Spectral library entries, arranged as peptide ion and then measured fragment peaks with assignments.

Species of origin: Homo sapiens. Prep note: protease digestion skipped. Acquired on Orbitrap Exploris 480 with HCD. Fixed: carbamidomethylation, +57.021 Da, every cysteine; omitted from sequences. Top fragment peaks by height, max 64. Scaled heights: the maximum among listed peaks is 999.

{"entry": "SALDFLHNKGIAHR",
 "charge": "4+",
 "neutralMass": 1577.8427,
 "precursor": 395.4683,
 "moz": [110.071,112.076,113.071,113.108,114.056,115.087,116.071,118.087,120.081,129.102,130.050,130.086,131.082,132.065,136.076,138.091,141.102,143.118,147.102,155.119,157.134,159.077,165.068,175.119,183.114,185.129,190.144,201.123,204.124,229.118,233.165,235.108,244.213,251.150,252.109,263.103,312.176,335.173,349.205,353.182,376.189,377.165,380.206,383.214,386.236,386.748,389.258,398.230,436.570,449.252,458.251,466.762,474.267,496.297,513.239,523.305,553.321,588.327,596.839,645.840,654.352,681.415,795.458,932.525],
 "i": [398,46,54,54,38,36,44,36,318,142,62,38,999,70,74,37,63,58,72,40,263,273,90,250,78,57,56,117,39,107,60,166,152,75,81,83,93,45,40,79,37,37,46,229,81,82,45,140,69,41,89,438,61,75,63,206,322,43,189,83,497,134,284,107],
 "ann": ["imm H","","","","","","","","imm F","","","","a2","","","","","","","","internal AL-CO","b2","","y1","","internal AL","","internal LD-CO","","internal LD","","internal DF-CO","","internal LH","internal HN","internal DF","y2","","y9+++","","internal LDF","","internal HNK","y3","","","","y7++","y11+++","","y8-NH3++","y8++","y12+++","y4","","y9++","y5","y10-NH3++","y10++","y11-NH3++","y11++","y6","y7","y8"]}
Conf.: very strong, 99%

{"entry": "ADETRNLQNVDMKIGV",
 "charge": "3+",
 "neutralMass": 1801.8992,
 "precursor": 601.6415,
 "moz": [114.055,115.087,118.086,120.081,129.102,141.066,159.076,173.129,175.108,186.124,187.071,201.087,201.123,214.119,245.077,260.143,276.172,329.145,373.228,375.169,386.701,400.699,409.213,416.287,456.217,458.745,464.728,470.241,488.254,521.749,531.294,545.271,547.328,573.248,587.324,613.342,614.334,631.354,645.341,659.342,662.354,679.848,687.302,697.396,701.365,727.388,729.362,742.382,761.424,771.396,772.396,779.906,788.389,800.390,856.427,857.415,875.467,900.453,916.484,928.447,1029.570,1042.493,1070.523,1185.538],
 "i": [58,37,44,51,999,200,180,88,44,77,233,33,37,48,39,112,32,72,35,82,168,60,32,111,33,52,32,38,172,36,34,33,138,43,52,60,37,61,36,71,210,41,220,33,89,33,43,81,57,35,105,37,139,220,36,58,75,35,106,175,47,161,42,32],
 "ann": ["","","y1","","","","a2","","y2","","b2","","","","","","","internal NVD","internal MKI","internal DMK","","b7++","","y4","b8-NH3++","","b8++","","internal DMKI","b9++","","","y5","","","","","","","","y6","","b6","","","","","","y7","","a7","","","b7","","","y8","a8","","b8","","b9","",""]}
Conf.: very strong, 99%

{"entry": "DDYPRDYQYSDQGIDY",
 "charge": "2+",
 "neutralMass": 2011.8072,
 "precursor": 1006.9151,
 "moz": [110.072,120.081,129.066,129.102,133.061,136.076,143.118,155.082,169.098,171.113,182.081,186.089,187.072,201.087,203.066,226.118,229.118,231.061,240.135,241.083,244.093,251.103,254.152,259.094,279.100,282.143,284.088,286.140,297.109,299.174,301.114,316.115,331.126,366.132,369.180,388.145,397.174,414.199,494.186,501.232,595.272,647.277,762.302,793.815,802.322,823.378,897.382,910.413,925.363,926.384,958.450,1025.441,1053.427,1055.448,1073.468,1188.497,1216.494,1285.550,1303.529,1418.548,1546.621,1547.639,1603.636,1605.661],
 "i": [70,98,57,380,66,999,159,58,83,128,160,101,66,81,99,76,79,67,58,82,141,120,71,80,95,55,52,130,480,59,155,53,84,60,67,135,91,74,74,55,57,86,122,62,248,88,58,65,132,62,58,170,470,57,59,272,267,56,195,373,99,115,253,63],
 "ann": ["","","","","","imm Y","internal GI-CO","","","internal GI","y1","internal QG","","","a2","","internal ID","b2","","","internal DQ","internal YS","","","y2-H2O","","","internal GID","y2","internal QGI","internal DQG","","internal SDQ","a3","","internal SDQG","","internal DQGI","internal QYSD","","y5","b5","b6","b13-NH3++","b13++","internal PRDYQY","","","b7","","","","b8","","","a9","b9","","b10","b11","b12","","b13",""]}
Conf.: very strong, 99%

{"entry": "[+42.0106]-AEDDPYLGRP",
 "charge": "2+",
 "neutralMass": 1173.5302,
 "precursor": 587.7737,
 "moz": [110.072,114.055,116.071,120.082,127.087,129.102,130.050,132.102,136.076,143.082,147.101,155.083,165.068,173.093,179.051,197.106,197.128,199.073,201.087,204.125,214.133,226.120,227.066,233.128,243.100,243.136,245.077,261.126,272.171,284.151,302.159,312.217,324.086,327.217,329.194,342.094,351.702,358.124,360.104,387.188,439.151,442.277,456.219,458.228,469.294,474.225,515.285,526.251,551.334,569.348,570.359,578.326,605.341,606.352,702.396,773.366,817.409,818.436,826.411,844.421,915.458,932.446,933.471,1059.468],
 "i": [42,317,184,52,32,467,93,120,89,39,87,56,45,68,46,32,96,57,115,53,39,37,144,115,114,222,90,81,45,37,39,103,47,33,311,183,128,32,110,101,37,257,33,32,48,31,37,59,248,967,224,33,238,36,999,160,111,46,48,76,38,111,33,35],
 "ann": ["","b1","y1","","","","","","imm Y","","","","","","","","","","","","","","","","b2","","","","y2","","","","","internal LGR","y3","internal EDD-H2O","y6++","b3","internal EDD","","","y4","","","","","","","","","","","y5","","y6","","","","","","","y8","","b9"]}
Conf.: very strong, 99%

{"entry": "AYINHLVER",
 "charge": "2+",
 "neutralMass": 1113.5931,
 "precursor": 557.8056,
 "moz": [110.071,115.087,120.081,127.087,128.107,129.102,136.076,141.102,155.082,155.118,173.092,173.129,175.119,183.113,183.150,200.140,201.123,207.113,226.119,228.134,235.108,249.160,252.109,283.176,289.212,296.223,304.162,327.191,357.215,365.192,367.184,375.698,384.213,402.210,403.230,432.244,440.285,440.755,444.182,475.749,516.314,522.286,529.339,530.373,539.322,540.286,548.349,548.849,549.275,571.300,599.294,653.374,750.386,767.416,778.385,798.368,802.385,863.469,880.501,913.403,914.406,915.456,1015.460,1043.566],
 "i": [296,68,107,86,77,984,669,76,81,68,70,217,328,59,103,62,136,839,92,67,579,115,106,77,61,184,106,235,70,104,128,108,280,98,268,151,66,229,82,60,481,243,180,120,127,135,121,197,136,71,93,554,190,999,96,90,89,118,551,65,77,75,70,62],
 "ann": ["imm H","","","","","","imm Y","","","","","","y1","","","internal IN-CO","","a2","","internal IN","b2","","internal NH","","","","y2","y5++","","internal INH","","y6-NH3++","y6++","","y3","y7-NH3++","","y7++","","","y4","y8++","","","","","","","","a5","b5","y5","y6-NH3","y6","","","","y7-NH3","y7","","","","","y8"]}
Conf.: very strong, 99%